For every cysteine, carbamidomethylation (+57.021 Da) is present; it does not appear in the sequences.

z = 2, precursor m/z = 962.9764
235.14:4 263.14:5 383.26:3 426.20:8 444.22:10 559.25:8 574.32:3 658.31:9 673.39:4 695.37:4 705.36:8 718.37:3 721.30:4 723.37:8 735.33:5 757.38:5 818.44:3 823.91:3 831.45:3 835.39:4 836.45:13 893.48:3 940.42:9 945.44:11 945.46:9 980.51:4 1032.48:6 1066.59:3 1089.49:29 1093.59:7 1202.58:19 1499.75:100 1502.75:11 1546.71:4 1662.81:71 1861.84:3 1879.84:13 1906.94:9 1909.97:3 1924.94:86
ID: YVYPSLLGSGMVVDGPDR
Assignment confidence: 99%
Other contenders: nothing close
Modified residues: none | Chemical formula: C86H133N21O27S | Calculated mass: 1923.9400 Da | Backbone bonds with an ion: 10 of 17 | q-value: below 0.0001 | Precursor neutral mass: 1923.938 Da | Order not fixed by the main ion series: Y1-V2, P4-L6, G10-M11, G15-R18
Ions assigned:
mz,ion
1499.75,y15
1924.94,parent
1662.81,y16
1089.49,y11
1202.58,y12
836.45,b7
945.44,y9
444.22,y4
658.31,y6
426.20,b3
723.37,b6
559.25,y5
705.36,b6-H2O
1032.48,y10
263.14,b2
757.38,y7
235.14,a2
980.51,b9
695.37,a6
893.48,b8
818.44,b7-H2O

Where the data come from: The peptides result from digestion with trypsin. Mass spectrometer used: timsTOF Pro.